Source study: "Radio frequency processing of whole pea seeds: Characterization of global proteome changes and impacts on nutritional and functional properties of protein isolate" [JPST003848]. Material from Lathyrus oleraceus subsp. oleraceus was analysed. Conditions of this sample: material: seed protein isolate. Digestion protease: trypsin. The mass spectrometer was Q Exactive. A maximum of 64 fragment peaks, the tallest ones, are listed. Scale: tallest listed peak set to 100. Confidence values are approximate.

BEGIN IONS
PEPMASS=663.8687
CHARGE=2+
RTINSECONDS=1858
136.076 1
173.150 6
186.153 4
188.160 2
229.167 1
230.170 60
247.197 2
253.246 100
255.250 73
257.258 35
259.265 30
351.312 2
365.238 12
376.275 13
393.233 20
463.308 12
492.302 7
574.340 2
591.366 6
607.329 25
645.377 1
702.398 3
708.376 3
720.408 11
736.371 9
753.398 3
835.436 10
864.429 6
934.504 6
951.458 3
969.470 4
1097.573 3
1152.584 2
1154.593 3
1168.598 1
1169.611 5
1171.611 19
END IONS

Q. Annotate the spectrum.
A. 376.275 = y(1) +K[TMT6plex], 463.308 = y(2) +S, 591.366 = y(3) +Q, 720.408 = y(4) +E, 835.436 = y(5) +D, 934.504 = y(6) +V, 393.233 = b(1) +[TMT6plex]-Y, 492.302 = b(2) +V, 607.329 = b(3) +D, 736.371 = b(4) +E, 864.429 = b(5) +Q, 951.458 = b(6) +S, 574.340 = y(3)-NH3, 702.398 = y(4)-H2O, 365.238 = a(1), 708.376 = a(4), 136.076 = Imm-Y, 230.170 = intact tag

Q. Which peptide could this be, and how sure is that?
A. [TMT6plex]-YVDEQSK[TMT6plex] [almost certain]

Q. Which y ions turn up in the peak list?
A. y1, y2, y3, y4, y5 and y6.

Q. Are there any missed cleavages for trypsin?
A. It has none.